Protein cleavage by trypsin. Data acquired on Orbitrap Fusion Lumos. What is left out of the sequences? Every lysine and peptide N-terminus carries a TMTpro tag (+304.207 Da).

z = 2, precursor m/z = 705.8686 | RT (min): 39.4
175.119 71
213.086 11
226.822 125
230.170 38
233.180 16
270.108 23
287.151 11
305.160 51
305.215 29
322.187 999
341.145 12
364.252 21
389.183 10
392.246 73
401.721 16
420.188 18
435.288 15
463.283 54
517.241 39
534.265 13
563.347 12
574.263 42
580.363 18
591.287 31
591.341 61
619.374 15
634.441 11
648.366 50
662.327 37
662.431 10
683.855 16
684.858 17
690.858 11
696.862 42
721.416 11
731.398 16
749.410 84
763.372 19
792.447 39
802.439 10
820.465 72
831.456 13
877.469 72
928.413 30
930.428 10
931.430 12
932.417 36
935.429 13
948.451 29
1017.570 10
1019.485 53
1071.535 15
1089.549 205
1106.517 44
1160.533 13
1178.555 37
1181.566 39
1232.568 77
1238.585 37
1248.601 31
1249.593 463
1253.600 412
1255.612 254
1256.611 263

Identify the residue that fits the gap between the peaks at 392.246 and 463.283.
Observed 71.037, residue mass 71.037, matched to alanine (A).

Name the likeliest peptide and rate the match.
1. SAQGTAGPDFR 0.99

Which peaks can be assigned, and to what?
322.187 y2, 1089.549 b9, 749.410 b5, 392.246 b1, 877.469 b7, 175.119 y1, 591.341 b3, 463.283 b2, 1019.485 y10, 305.160 y2-NH3, 648.366 b4, 696.862 parent-H2O 2+, 574.263 y5-NH3, 517.241 y4-NH3, 662.327 y6, 591.287 y5, 305.215 cleaved tag, 948.451 y9, 270.108 int. GPD, 364.252 a1, 763.372 y7, 420.188 y3-NH3, 731.398 b5-H2O, 1071.535 b9-H2O, 435.288 a2, 534.265 y4, 563.347 a3, 341.145 int. AGPD, 931.430 y9-NH3, 213.086 int. PD, 721.416 a5, 802.439 b6-H2O

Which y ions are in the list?
y1, y2, y4, y5, y6, y7, y9 and y10.

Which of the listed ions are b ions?
b1, b2, b3, b4, b5, b7 and b9.

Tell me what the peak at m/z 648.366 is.
At m/z 648.366 the ion is b4, which denotes the first 4 residues (SAQG), charge 1+.